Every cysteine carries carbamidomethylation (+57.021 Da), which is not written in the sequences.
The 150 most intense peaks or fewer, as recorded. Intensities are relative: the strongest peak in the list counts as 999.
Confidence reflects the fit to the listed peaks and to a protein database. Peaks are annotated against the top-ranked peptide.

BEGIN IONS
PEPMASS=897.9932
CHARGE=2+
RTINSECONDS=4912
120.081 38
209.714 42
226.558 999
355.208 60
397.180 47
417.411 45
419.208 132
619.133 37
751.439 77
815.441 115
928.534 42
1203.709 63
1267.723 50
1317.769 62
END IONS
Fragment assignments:
y3	419.208
y7	815.441
y8	928.534
y11	1267.723
y3-CH4SO	355.208
y11-CH4SO	1203.709
Peptide candidates:
1) AAISAGGPIELPSLVPM[+15.9949]R - 60%

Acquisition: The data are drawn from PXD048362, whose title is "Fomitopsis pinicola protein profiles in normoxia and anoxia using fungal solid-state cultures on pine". Species of origin: Fomitopsis pinicola. enzyme=trypsin. Note that the instrument was Orbitrap Exploris 480.